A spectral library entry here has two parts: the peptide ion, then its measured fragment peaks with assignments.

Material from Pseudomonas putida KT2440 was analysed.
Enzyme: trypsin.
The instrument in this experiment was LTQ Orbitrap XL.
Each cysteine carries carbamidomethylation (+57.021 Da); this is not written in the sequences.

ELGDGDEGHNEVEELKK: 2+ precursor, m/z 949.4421
```
147.11 (rel. int. 7) y1
215.14 (rel. int. 5) a2
275.21 (rel. int. 17) y2
388.29 (rel. int. 2) y3
517.33 (rel. int. 8) y4
646.38 (rel. int. 5) y5
742.35 (rel. int. 28) y13++
828.38 (rel. int. 24) y15++
885.40 (rel. int. 2)
931.42 (rel. int. 4)
931.92 (rel. int. 17)
940.43 (rel. int. 100) precursor-H2O++
988.51 (rel. int. 2)
1182.60 (rel. int. 5) y10
1510.60 (rel. int. 11) b14
1605.66 (rel. int. 6) b15-H2O
1623.66 (rel. int. 8) b15
```
Assignment confidence: very strong, 99%

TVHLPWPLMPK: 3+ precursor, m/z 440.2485
```
110.07 (rel. int. 38) imm H
120.08 (rel. int. 21)
129.10 (rel. int. 20) y1-H2O
130.06 (rel. int. 12)
136.08 (rel. int. 21)
147.11 (rel. int. 18) y1
159.09 (rel. int. 64) imm W
173.13 (rel. int. 30) a2
183.15 (rel. int. 13) int(LP-CO)
187.09 (rel. int. 11)
211.14 (rel. int. 33) int(LP)
212.10 (rel. int. 17)
226.15 (rel. int. 11) y2-H2O
244.16 (rel. int. 100) y2
251.15 (rel. int. 21) int(HL)
253.65 (rel. int. 13)
293.17 (rel. int. 29) y5++
325.13 (rel. int. 62)
338.18 (rel. int. 25) b3
375.21 (rel. int. 12) y3
451.27 (rel. int. 23) b4
472.11 (rel. int. 31)
475.27 (rel. int. 10)
569.38 (rel. int. 6)
585.34 (rel. int. 56) y5
```
Assignment confidence: very strong, 99%

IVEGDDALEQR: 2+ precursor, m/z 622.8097
```
86.10 (rel. int. 68) imm L/I
173.09 (rel. int. 8)
175.12 (rel. int. 4) y1
185.16 (rel. int. 100) a2
201.09 (rel. int. 9)
213.16 (rel. int. 44) b2
229.12 (rel. int. 4) int(VE)
244.17 (rel. int. 5)
258.11 (rel. int. 10) int(EQ)
303.18 (rel. int. 11) y2
329.15 (rel. int. 5)
432.22 (rel. int. 8) y3
545.30 (rel. int. 9) y4
616.34 (rel. int. 13) y5
731.37 (rel. int. 11) y6
801.42 (rel. int. 10)
846.39 (rel. int. 2) y7
903.41 (rel. int. 35) y8
914.50 (rel. int. 2)
1014.45 (rel. int. 11) y9-H2O
1032.46 (rel. int. 78) y9
1042.56 (rel. int. 2)
1131.54 (rel. int. 7) y10
```
Assignment confidence: very strong, 99%